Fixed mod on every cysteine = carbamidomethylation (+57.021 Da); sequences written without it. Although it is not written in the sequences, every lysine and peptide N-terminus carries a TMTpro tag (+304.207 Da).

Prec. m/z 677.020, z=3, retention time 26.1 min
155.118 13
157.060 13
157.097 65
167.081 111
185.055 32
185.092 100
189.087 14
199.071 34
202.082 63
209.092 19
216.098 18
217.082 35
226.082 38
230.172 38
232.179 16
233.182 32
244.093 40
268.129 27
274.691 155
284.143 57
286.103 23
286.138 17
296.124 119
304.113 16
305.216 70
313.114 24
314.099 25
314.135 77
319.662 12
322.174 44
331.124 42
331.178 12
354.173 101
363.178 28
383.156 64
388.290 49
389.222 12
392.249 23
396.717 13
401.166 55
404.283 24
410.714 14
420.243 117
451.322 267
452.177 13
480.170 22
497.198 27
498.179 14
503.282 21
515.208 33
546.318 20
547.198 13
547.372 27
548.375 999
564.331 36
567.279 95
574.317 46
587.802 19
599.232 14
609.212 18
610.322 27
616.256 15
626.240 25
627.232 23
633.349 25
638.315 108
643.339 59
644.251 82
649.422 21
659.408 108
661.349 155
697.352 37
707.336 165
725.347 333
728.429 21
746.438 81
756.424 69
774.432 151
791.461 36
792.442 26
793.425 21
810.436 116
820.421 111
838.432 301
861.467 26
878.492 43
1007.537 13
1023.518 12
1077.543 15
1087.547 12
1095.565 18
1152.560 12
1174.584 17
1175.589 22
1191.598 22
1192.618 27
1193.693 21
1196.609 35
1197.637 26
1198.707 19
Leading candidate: DM(+15.99)ASLPSESNEPK (confidence 99%)
Chemical formula: C73[13C]14H143N17[15N]4O31S; Calculated mass: 2028.0331 Da; Explained intensity: 76%; Cleavages seen: 10 of 12; Taxon: Homo sapiens
Peaks accounted for: {"451.322": "y(1) +K", "548.375": "y(2) +P", "274.691": "y(2)^2", "791.461": "y(4) +NE", "878.492": "y(5) +S", "1007.537": "y(6) +E", "420.243": "b(1) +D", "567.279": "b(2) +M(+15.99)", "638.315": "b(3) +A", "725.347": "b(4) +S", "838.432": "b(5) +L", "659.408": "y(3)-18", "774.432": "y(4)-17", "861.467": "y(5)-17", "1077.543": "y(7)-17", "1174.584": "y(8)-17", "587.802": "y(8)-17^2", "503.282": "b(2)-64", "574.317": "b(3)-64", "661.349": "b(4)-64", "707.336": "b(4)-18", "820.421": "b(5)-18", "392.249": "a(1)", "610.322": "a(3)", "697.352": "a(4)", "810.436": "a(5)", "157.097": "PS-28 internal", "167.081": "PS-18 internal", "185.092": "PS internal", "189.087": "SE-28 internal", "199.071": "SE-18 internal", "202.082": "SN internal", "216.098": "NE-28 internal", "217.082": "SE internal", "226.082": "NE-18 internal", "244.093": "NE internal", "286.103": "SES-18 internal", "296.124": "PSE-18 internal", "304.113": "SES internal", "313.114": "ESN-18 internal", "314.135": "PSE internal", "331.124": "ESN internal", "401.166": "PSES internal", "515.208": "PSESN internal", "644.251": "PSESNE internal", "305.216": "cleaved tag", "1175.589": "y(8)-17 M+1"}

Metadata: Species of origin: Homo sapiens. Sample details: material: cells. The digest was prepared with trypsin. Acquired with HCD fragmentation.